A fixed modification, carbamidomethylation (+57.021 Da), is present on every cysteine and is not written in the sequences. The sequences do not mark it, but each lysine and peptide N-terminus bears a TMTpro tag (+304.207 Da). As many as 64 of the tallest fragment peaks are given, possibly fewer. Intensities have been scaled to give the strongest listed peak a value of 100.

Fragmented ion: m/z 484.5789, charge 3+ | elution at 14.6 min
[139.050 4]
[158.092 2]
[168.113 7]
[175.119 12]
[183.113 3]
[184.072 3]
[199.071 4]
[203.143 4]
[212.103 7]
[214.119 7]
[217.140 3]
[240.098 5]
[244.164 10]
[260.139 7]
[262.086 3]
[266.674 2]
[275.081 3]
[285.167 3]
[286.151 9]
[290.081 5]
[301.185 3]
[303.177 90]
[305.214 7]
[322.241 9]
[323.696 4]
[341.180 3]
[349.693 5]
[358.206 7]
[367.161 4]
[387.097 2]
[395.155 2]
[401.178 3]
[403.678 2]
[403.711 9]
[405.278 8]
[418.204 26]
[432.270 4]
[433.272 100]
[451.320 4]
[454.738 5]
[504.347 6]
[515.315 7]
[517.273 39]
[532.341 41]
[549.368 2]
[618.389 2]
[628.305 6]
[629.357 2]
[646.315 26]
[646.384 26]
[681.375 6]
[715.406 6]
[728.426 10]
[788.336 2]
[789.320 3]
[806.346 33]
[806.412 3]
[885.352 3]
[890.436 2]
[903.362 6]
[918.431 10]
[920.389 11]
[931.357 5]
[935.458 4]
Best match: QVNCEVDQR
ID confidence: very high
Not ruled out: none in contention
Mods: only the fixed ones; Formula: C52[13C]7H99N17[15N]2O21S; Calculated monoisotopic mass: 1450.7159 Da; Error: -0.7 ppm; Explained intensity: 77%; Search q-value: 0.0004; Taxon: Mus musculus
Fragment assignments: [(175.119, "y1"), (303.177, "y2"), (418.204, "y3"), (517.273, "y4"), (646.315, "y5"), (806.346, "y6"), (403.678, "y6++"), (920.389, "y7"), (433.272, "b1"), (532.341, "b2"), (646.384, "b3"), (806.412, "b4"), (935.458, "b5"), (158.092, "y1-NH3"), (285.167, "y2-H2O"), (286.151, "y2-NH3"), (401.178, "y3-NH3"), (628.305, "y5-H2O"), (788.336, "y6-H2O"), (789.320, "y6-NH3"), (903.362, "y7-NH3"), (515.315, "b2-NH3"), (629.357, "b3-NH3"), (918.431, "b5-NH3"), (405.278, "a1"), (504.347, "a2"), (618.389, "a3"), (214.119, "int. VN"), (262.086, "int. CE-CO"), (275.081, "int. NC"), (290.081, "int. CE"), (305.214, "intact tag")]

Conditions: Organism: Mus musculus. Conditions of this sample: extract: streptavidin-enriched biotinylated proteins; fraction: fraction 1. Proteolysis: trypsin. Frag. method: HCD.